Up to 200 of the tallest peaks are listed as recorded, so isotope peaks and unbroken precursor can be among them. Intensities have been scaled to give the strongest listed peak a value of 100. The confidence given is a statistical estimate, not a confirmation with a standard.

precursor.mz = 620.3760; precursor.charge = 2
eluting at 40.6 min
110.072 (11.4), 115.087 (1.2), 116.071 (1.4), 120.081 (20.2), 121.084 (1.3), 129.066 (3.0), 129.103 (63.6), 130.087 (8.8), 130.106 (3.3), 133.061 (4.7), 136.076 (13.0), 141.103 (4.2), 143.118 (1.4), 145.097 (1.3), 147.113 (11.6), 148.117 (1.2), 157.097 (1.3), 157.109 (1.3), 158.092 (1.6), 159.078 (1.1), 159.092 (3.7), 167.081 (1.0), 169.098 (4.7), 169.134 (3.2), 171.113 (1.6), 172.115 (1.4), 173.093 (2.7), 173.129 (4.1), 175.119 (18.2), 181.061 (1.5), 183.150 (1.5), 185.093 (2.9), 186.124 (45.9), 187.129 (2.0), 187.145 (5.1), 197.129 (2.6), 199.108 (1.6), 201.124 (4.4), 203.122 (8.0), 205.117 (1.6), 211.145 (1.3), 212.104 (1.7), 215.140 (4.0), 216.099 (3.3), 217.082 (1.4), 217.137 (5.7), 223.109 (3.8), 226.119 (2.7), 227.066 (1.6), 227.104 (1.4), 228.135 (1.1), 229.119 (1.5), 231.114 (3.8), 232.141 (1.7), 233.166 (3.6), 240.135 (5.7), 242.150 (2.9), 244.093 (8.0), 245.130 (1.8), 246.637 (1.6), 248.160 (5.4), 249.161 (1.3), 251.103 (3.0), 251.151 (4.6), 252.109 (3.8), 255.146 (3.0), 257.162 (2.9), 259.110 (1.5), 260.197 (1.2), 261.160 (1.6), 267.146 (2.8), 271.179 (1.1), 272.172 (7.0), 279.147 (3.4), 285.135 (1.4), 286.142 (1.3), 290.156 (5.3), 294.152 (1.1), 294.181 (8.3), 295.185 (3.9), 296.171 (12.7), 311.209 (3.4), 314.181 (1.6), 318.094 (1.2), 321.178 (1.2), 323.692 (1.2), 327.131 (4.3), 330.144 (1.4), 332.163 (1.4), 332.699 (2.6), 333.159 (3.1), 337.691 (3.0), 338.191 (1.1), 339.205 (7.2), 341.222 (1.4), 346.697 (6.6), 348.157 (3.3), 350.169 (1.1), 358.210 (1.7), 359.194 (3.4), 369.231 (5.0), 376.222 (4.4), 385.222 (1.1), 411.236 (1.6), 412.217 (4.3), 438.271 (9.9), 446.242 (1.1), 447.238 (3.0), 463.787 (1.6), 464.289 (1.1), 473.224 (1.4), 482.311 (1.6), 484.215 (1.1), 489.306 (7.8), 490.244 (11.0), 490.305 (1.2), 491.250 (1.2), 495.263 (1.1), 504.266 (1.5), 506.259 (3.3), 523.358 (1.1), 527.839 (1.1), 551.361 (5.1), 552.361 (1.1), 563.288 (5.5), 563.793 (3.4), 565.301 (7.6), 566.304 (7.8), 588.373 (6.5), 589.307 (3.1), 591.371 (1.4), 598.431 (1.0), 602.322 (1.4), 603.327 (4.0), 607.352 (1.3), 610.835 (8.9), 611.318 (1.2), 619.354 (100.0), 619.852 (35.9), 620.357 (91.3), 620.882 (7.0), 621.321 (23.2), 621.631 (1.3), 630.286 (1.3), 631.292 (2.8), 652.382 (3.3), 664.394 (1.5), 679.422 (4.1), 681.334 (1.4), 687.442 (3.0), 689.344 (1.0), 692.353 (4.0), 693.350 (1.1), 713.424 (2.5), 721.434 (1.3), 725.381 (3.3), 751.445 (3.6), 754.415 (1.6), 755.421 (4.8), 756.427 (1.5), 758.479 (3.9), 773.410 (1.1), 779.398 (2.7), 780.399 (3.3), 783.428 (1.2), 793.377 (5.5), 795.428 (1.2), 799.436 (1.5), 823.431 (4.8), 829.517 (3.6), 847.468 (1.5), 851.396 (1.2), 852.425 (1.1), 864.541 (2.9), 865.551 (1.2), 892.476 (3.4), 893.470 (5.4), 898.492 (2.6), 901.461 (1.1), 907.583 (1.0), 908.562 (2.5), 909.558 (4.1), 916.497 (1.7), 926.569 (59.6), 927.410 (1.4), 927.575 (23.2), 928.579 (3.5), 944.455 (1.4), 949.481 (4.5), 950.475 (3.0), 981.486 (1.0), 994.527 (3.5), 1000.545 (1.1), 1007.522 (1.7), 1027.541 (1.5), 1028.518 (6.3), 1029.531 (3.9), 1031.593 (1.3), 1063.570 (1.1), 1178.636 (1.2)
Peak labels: y1 +K at 147.113 | y2 +T at 248.160 | y3 +Q at 376.222 | y4 +L at 489.306 | y5 +V at 588.373 | y6 +V at 687.442 | y7 +A at 758.479 | y8 +A at 829.517 | y9 +P at 926.569 | y9^2 at 463.787 | y10^2 +K at 527.839 | b2 +GA at 129.066 | b4 +GK at 314.181 | b5 +P at 411.236 | b8 +AAV at 652.382 | b9 +V at 751.445 | y1-H2O at 129.103 | y1-NH3 at 130.087 | y3-H2O at 358.210 | y3-NH3 at 359.194 | y9-H2O at 908.562 | b4-H2O at 296.171 | a3 at 158.092 | internal-PAA at 240.135 | internal-AAV at 242.150 | internal-AGK at 257.162 | internal-PAAV at 339.205 | internal-VLQ at 341.222 | internal-PAAVV at 438.271 | y1-H2O iso1 at 130.106 | y1 iso1 at 148.117 | y2 iso1 at 249.161 | y9^2 iso1 at 464.289 | y4 iso1 at 490.305 | y9 iso1 at 927.575 | y9 iso2 at 928.579
Rank 1: GAGKPAAVVLQTK
ID confidence: 99%
Modifications: none; Chemical formula: C55H98N16O16; Cleavages seen: 11 of 12; Protein: Neutral alpha-glucosidase AB (GANAB, Q14697); Observed mass: 1238.737 Da

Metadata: Species: Homo sapiens. Method used for fragmentation: HCD.